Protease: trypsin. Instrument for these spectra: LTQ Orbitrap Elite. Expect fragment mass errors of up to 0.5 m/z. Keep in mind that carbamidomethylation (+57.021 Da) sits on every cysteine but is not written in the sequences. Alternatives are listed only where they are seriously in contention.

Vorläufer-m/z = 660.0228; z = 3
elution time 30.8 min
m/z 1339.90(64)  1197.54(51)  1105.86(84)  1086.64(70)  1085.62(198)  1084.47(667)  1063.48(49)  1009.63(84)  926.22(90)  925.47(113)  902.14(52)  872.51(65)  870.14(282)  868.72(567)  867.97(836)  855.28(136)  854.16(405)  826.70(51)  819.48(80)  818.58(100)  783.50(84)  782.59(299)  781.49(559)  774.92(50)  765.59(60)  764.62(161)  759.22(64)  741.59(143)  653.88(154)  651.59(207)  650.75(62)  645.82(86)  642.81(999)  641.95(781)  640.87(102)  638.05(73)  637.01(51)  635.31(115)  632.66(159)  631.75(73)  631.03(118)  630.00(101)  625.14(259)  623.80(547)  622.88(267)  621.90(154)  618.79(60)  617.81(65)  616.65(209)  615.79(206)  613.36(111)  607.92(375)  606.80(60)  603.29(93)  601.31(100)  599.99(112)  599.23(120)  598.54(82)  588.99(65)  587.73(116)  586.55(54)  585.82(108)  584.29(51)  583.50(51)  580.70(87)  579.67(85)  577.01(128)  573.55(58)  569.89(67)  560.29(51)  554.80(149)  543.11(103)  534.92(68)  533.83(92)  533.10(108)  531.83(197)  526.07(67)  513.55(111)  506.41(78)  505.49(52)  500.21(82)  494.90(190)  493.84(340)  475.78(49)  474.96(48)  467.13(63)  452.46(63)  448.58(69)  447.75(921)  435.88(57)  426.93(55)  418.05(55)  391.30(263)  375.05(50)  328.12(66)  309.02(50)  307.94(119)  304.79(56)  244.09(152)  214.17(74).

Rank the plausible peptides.
GRNPSTGAEVDIPARNVPK [99%]

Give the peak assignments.
214.17 is b2, 244.09 is y2, 328.12 is b3, 391.30 is y7(2+), 435.88 is b9(2+), 447.75 is y8(2+), 505.49 is y9(2+), 533.83 is b11-H2O(2+), 543.11 is b11(2+), 554.80 is y10(2+), 599.23 is b12(2+), 613.36 is y5 or b6, 781.49 is y7, 782.59 is y7 13C, 818.58 is b16(2+), 867.97 is b17(2+), 1009.63 is y9, 1084.47 is b11, 1085.62 is b11 13C, 1197.54 is b12

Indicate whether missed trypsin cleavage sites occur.
2 (after R2 and R15).